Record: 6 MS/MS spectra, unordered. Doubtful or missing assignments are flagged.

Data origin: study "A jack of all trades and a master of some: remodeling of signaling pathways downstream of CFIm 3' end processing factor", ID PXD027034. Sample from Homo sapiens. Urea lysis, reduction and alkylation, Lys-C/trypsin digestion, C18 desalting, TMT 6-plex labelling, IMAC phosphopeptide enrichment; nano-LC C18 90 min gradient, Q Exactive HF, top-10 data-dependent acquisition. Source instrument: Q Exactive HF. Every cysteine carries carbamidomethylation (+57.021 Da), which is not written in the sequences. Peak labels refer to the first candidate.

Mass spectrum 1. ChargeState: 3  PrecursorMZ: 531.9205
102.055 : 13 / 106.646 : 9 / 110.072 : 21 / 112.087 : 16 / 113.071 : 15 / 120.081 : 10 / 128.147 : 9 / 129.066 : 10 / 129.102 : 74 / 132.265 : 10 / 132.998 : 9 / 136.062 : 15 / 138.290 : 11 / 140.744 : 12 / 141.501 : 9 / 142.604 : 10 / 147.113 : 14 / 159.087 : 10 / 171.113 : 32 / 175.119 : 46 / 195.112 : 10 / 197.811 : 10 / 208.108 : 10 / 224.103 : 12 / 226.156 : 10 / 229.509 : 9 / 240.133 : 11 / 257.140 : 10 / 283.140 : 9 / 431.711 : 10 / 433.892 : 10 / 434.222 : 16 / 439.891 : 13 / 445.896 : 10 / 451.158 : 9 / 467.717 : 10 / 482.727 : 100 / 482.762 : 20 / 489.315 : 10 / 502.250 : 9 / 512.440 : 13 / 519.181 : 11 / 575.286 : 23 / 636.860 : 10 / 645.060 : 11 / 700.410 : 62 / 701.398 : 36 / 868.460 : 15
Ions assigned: -
Ranking: not identified

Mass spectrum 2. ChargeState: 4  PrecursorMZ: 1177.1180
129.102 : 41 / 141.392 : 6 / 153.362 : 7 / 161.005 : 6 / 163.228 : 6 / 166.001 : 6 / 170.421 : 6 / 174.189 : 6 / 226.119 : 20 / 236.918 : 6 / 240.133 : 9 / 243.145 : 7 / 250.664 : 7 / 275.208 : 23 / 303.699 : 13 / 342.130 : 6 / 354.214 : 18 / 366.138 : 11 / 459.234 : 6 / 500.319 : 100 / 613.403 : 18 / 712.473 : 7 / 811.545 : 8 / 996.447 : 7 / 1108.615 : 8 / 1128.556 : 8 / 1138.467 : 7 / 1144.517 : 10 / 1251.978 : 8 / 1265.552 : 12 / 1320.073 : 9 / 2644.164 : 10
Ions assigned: -
Ranking: no peptide assigned

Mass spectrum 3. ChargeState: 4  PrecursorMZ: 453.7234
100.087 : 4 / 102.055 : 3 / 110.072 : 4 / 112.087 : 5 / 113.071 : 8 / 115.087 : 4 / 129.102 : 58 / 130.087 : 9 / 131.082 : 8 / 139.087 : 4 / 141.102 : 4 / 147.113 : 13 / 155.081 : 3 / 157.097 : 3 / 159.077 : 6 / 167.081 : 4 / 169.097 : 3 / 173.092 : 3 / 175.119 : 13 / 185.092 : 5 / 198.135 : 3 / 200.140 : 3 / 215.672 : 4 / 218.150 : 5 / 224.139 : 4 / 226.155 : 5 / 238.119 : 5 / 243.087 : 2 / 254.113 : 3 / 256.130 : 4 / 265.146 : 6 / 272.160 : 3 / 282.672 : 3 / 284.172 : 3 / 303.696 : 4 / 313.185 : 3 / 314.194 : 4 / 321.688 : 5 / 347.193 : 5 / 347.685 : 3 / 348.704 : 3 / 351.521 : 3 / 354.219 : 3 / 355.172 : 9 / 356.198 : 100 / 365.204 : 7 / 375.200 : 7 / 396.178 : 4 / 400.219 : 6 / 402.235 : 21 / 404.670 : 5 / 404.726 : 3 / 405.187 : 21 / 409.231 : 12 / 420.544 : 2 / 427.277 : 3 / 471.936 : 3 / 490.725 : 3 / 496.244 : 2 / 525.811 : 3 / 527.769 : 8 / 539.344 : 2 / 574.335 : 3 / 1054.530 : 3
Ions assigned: -
Ranking: not identified

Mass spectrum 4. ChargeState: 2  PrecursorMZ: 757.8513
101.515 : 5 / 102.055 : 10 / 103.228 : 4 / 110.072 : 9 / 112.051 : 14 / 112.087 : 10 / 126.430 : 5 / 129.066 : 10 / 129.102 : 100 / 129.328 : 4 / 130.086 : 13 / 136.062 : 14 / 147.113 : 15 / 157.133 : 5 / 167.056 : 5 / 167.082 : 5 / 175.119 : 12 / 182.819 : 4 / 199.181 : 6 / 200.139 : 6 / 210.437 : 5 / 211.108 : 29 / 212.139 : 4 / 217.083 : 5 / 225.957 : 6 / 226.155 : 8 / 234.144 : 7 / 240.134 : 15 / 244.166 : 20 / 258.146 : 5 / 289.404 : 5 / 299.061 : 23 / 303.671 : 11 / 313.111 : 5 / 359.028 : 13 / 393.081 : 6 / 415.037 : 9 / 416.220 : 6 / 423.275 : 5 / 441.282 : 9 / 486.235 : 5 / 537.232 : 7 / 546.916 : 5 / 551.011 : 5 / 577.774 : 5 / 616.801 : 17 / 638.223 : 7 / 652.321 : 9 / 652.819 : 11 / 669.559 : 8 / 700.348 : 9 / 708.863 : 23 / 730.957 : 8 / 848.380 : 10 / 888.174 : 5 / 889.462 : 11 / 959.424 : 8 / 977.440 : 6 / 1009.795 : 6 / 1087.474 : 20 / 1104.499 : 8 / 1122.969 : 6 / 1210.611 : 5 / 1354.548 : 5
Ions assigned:
mz,ion
147.11,y1
537.23,y4
441.28,b4
129.10,y1-H2O
130.09,y1-NH3
258.15,y2-H2O
848.38,y7-H3PO4
1104.50,y9-H3PO4
616.80,y10-H3PO4++
652.32,y11-H3PO4++
423.28,b4-H2O
416.22,b7-H2O++
157.13,a2
708.86,precursor-H3PO4++
102.06,Imm-E
652.82,y11-H3PO4++ isotope
Ranking:
1. IAKQQS[Phospho]LETCEK - 95%
2. IAKQQSLET[Phospho]CEK - 5%
Positional isomers that this scan does not fully resolve.
PTMs: phosphorylation on S6
Cleavages seen: 3 of 11
Species: Homo sapiens

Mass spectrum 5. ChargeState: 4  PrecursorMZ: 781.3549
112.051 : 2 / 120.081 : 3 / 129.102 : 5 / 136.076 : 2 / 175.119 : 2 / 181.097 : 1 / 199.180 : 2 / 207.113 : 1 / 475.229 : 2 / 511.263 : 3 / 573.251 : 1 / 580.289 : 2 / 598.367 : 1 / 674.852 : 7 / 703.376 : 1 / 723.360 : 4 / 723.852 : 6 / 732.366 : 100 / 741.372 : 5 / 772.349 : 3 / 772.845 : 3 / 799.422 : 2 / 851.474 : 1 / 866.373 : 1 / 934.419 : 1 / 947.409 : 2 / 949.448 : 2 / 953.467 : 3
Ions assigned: -
Ranking: no peptide assigned

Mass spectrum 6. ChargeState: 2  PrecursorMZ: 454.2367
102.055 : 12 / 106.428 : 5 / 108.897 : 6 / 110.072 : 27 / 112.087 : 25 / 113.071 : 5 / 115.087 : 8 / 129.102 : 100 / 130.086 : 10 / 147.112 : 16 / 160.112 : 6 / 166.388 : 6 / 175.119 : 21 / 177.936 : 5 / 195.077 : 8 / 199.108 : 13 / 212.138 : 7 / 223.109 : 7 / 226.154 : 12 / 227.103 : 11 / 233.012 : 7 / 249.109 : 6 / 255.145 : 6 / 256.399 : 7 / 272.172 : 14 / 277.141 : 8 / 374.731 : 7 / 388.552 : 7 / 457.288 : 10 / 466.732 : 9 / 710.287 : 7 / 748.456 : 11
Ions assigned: -
Ranking: unassigned